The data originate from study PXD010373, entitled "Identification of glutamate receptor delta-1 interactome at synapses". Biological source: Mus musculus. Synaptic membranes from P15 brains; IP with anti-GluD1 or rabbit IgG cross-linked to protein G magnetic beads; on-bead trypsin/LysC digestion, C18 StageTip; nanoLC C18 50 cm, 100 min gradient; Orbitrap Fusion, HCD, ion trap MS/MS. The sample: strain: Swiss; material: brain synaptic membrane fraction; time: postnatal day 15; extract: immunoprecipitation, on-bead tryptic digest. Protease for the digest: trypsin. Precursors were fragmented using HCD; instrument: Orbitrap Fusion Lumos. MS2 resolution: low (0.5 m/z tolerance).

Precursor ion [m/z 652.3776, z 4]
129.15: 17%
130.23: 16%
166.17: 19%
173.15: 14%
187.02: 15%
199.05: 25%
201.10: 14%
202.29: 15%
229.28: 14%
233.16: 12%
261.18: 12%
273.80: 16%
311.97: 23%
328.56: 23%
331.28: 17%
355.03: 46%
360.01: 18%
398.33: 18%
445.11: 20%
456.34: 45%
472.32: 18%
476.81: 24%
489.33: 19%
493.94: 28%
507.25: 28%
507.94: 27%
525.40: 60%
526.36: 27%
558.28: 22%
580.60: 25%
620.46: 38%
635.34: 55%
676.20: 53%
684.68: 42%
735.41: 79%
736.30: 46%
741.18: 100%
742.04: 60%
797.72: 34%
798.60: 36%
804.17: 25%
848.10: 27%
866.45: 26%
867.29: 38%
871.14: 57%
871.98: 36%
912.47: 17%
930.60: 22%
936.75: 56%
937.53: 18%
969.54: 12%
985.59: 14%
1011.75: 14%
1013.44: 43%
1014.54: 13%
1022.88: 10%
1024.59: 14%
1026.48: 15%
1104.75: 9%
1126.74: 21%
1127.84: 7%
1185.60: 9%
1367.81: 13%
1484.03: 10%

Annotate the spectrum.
{"741.18": "y13^2+ or b13^2+", "735.41": "b7", "525.40": "b5", "871.14": "y15^2+", "936.75": "y16^2+", "736.30": "b7 isotope", "355.03": "b3", "456.34": "y4", "1013.44": "b9", "684.68": "y12^2+ or b12^2+", "620.46": "y11^2+ or b11^2+", "797.72": "y14^2+", "507.25": "b5-H2O or b9^2+", "526.36": "b5 isotope", "866.45": "b8", "311.97": "b6^2+", "1126.74": "y20^2+ or b10", "129.15": "a1", "985.59": "a9", "1024.59": "y9", "1014.54": "b9 isotope", "1367.81": "y12 or b12"}

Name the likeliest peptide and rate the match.
RTPGIPLMFIIQNTIVLDKPSPR (99%)

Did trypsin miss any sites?
1 in total, after R1.

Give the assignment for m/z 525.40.
Ion: b5. m/z: 525.40. Corresponds to the first 5 residues (RTPGI), charge 1+.

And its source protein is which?
rRNA-processing protein UTP23 homolog (Utp23, Q9CX11), residues 131 to 153.

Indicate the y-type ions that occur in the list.
y4, y9, y14, y15 and y16.